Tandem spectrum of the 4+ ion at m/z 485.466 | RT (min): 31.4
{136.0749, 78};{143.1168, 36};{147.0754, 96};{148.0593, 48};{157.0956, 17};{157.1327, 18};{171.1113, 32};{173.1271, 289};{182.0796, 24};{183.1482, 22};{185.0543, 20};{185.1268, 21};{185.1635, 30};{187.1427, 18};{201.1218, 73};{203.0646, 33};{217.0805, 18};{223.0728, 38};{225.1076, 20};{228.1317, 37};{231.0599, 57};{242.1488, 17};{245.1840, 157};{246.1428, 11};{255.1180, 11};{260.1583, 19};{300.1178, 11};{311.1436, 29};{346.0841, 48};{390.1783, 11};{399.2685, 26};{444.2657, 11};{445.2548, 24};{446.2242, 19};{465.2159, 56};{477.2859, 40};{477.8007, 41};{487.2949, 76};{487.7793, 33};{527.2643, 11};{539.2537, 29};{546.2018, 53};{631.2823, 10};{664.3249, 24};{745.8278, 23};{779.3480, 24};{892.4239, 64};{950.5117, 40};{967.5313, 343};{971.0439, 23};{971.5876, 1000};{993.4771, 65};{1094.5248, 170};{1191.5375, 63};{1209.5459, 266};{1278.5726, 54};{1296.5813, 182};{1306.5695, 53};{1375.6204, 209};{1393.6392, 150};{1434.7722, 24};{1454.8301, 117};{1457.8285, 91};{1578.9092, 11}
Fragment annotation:
* 527.2643 = y4
* 664.3249 = y5
* 779.3480 = y6
* 390.1783 = y6²⁺
* 892.4239 = y7
* 993.4771 = y8
* 1094.5248 = y9
* 1209.5459 = y10
* 1296.5813 = y11
* 1393.6392 = y12
* 465.2159 = y12³⁺
* 201.1218 = b2
* 546.2018 = b5
* 539.2537 = y9-NH3²⁺
* 1191.5375 = y10-H2O
* 1278.5726 = y11-H2O
* 1375.6204 = y12-H2O
* 745.8278 = y13-H2O²⁺
* 173.1271 = a2
* 300.1178 = internal-DPS
* 346.0841 = internal-DDD
Proposed sequence: SIDDDPSDTTIDHTRHN
Assignment confidence: 99%
Mods: none; Chemical formula: C77H119N25O34; Cleavages seen: 10 of 16; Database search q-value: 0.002; Protein's organism: Caenorhabditis elegans; Observed mass: 1937.835 Da

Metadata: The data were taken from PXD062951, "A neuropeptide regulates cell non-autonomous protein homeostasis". Sample organism: Caenorhabditis elegans. Experimental condition: material: whole worms (adult hermaphrodites); time: day 2 of adulthood; medium: liquid culture with E. coli OP50; extract: methanol/water/acetic acid peptide extract, delipidated, size-excluded, C18 desalted. The peptides were measured without protease digestion. Run on Q Exactive.